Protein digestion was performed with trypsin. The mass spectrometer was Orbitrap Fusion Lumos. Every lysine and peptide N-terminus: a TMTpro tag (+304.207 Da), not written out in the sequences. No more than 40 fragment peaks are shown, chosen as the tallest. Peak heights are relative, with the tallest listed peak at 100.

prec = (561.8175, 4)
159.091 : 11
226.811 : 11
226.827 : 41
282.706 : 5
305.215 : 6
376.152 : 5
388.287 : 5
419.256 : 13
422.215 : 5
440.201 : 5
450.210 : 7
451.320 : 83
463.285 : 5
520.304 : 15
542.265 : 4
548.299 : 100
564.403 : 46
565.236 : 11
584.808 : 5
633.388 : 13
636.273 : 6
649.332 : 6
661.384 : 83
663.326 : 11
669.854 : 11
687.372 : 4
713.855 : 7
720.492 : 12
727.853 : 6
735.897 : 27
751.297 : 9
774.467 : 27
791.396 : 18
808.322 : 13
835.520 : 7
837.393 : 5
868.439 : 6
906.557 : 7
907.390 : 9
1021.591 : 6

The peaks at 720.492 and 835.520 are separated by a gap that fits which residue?
The difference is 115.028, which corresponds to aspartate (D), residue mass 115.027.

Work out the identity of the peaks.
451.320 y1 +K; 564.403 y2 +L; 282.706 y2^2; 720.492 y4 +GV; 835.520 y5 +D; 906.557 y6 +A; 1021.591 y7 +D; 687.372 y11^2; 735.897 y12^2 +P; 419.256 b1 +N; 548.299 b2 +E; 661.384 b3 +I; 774.467 b4 +I; 669.854 b10^2; 791.396 b13^2 +ADG; 520.304 a2; 633.388 a3; 450.210 PTGGH internal; 565.236 PTGGHD internal; 305.215 tag ion

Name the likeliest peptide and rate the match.
NEIIPTGGHDADGVLK, firm

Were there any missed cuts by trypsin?
None present.